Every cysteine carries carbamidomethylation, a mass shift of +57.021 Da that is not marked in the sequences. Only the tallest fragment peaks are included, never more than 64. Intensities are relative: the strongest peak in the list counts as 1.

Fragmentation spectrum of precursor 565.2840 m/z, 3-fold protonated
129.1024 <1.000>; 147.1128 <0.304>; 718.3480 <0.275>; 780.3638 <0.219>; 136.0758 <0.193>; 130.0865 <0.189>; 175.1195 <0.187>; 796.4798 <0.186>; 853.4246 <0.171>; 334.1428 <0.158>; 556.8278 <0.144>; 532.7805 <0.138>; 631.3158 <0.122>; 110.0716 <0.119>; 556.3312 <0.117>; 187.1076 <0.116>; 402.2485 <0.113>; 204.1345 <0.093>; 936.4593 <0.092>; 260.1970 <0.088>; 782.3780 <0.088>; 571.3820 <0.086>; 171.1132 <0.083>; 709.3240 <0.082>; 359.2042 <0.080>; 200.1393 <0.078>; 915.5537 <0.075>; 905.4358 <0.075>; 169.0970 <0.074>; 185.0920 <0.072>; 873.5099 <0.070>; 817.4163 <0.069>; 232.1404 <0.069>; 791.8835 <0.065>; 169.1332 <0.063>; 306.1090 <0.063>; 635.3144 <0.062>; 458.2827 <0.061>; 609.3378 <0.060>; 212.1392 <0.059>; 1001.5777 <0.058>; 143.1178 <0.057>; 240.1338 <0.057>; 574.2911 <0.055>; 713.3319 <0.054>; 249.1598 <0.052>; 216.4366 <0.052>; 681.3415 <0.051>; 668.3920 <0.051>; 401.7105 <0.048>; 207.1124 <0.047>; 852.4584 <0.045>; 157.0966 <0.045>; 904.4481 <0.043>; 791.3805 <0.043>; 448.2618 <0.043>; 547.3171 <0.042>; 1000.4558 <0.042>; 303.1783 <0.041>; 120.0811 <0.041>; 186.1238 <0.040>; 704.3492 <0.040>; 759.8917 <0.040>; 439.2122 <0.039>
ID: AAGSHAVDAPVSGGDVGAR
Assignment confidence: very high
Other contenders: -
Modifications: none
Formula: C69H112N24O26
Calculated mass: 1692.8180 Da
Share of listed intensity explained: 21%
Bonds covered: 10 of 18
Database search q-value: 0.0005
Protein match: 6-phosphogluconate dehydrogenase NADP-binding domain-containing protein (BRADI_2g16396v3, A0A0Q3G2T4)
Location: 134-152
Species: Brachypodium distachyon
Stretches of unproven order: A1-S4, H5-D8, G14-D15, G17-A18
Ion assignments:
y1 +R 175.1195
y3 +GA 303.1783
y4 +V 402.2485
y6 +GD 574.2911
y7 +G 631.3158
y8 +S 718.3480
y9 +V 817.4163
y15^2+ 704.3492
b8 709.3240
b9 +A 780.3638
b10^2+ +P 439.2122
imm(H) 110.0716
Another precursor seems to contribute: KM[Oxidation]AFFEPSR [z=2] - y3 359.2042, y5 635.3144, y6 782.3780, y7 853.4246, y8 1000.4558

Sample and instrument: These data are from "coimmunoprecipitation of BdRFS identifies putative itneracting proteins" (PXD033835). The sample was sourced from Brachypodium distachyon. The peptides come from proteins digested with trypsin. MS instrument: Q Exactive HF | fragmentation: HCD.